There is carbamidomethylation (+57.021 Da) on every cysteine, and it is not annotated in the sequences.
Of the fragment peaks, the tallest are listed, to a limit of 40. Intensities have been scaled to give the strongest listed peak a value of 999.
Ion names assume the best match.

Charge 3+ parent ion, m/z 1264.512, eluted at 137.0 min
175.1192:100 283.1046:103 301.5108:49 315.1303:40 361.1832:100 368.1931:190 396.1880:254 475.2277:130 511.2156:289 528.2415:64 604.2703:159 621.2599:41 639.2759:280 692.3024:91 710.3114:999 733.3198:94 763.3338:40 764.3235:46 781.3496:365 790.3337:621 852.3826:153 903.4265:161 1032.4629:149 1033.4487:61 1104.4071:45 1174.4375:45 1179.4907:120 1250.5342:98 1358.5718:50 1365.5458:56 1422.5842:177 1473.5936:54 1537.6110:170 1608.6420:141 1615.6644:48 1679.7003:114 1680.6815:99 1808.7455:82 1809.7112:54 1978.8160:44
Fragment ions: y1 +R (175.1192), y3 +GE (361.1832), y4 +N (475.2277), y5 +E (604.2703), y6 +E (733.3198), y7 +G (790.3337), y8 +L (903.4265), y9 +E (1032.4629), y10 +M(ox) (1179.4907), y11 +A (1250.5342), y13 +GD (1422.5842), y14 +D (1537.6110), y15 +A (1608.6420), y16 +A (1679.7003), y17 +E (1808.7455), y19 +GL (1978.8160), b4 (283.1046), b5 +L (396.1880), b6 +D (511.2156), b7 +Q (639.2759), b8 +A (710.3114), b9 +A (781.3496), b10 +A (852.3826), b7-H2O (621.2599), b8-H2O (692.3024), b9-H2O (763.3338), b9-NH3 (764.3235), a5 (368.1931), int(DQA) (315.1303)
Leading candidate: (pyro)-QGGGLDQAAASAAEDDDEEGLEAADGDAM(ox)ELGEENGER
Reliability: 99%
PTMs: cyclisation to pyroglutamate on the N-terminus and oxidation on M29; Formula: C148H227N43O72S; Calculated mass: 3790.5144 Da; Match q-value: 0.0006; Precursor neutral mass: 3790.514 Da; Residues whose order the peaks leave open: Q1-G4, S11-E19, G20-L21, G26-D27, G36-E37

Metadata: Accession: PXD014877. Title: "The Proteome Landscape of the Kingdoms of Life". Digestion enzyme: trypsin. Note that the data were acquired on Q Exactive with HCD fragmentation.